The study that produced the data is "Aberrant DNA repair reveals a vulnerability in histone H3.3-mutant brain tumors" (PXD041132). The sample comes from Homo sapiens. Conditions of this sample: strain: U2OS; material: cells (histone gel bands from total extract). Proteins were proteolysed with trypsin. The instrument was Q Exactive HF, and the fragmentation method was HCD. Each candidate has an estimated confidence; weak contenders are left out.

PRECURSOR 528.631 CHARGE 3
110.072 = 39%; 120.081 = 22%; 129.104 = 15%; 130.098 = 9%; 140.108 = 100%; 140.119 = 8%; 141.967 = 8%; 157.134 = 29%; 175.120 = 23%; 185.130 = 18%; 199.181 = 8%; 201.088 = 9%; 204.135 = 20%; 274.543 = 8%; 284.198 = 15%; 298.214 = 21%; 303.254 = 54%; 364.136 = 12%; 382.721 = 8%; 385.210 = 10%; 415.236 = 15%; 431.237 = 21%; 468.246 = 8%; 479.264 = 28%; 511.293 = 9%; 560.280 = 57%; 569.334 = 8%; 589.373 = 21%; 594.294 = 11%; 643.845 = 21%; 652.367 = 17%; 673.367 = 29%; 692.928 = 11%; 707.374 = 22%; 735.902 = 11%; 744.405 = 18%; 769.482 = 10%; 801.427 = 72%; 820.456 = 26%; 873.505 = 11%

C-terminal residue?
That is lysine (K).

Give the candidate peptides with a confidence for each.
LK[Propionyl]SELHLLDFQGK
Certainty: very likely

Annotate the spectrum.
204.14 (y2) | 479.26 (y4) | 594.29 (y5) | 707.37 (y6) | 820.46 (y7) | 643.85 (y11++) | 735.90 (y12++) | 298.21 (b2) | 382.72 (b6++) | 129.10 (y1-H2O) | 110.07 (imm. H) | 120.08 (imm. F)
Further peaks fit a co-eluting peptide: LAAELATLGALEQQR, charge 3, m/z 528.63; its peaks: 175.12 (y1) | 185.13 (b2) | 385.21 (b4) | 431.24 (y3) | 560.28 (y4) | 569.33 (b6) | 673.37 (y5) | 744.41 (y6) | 801.43 (y7)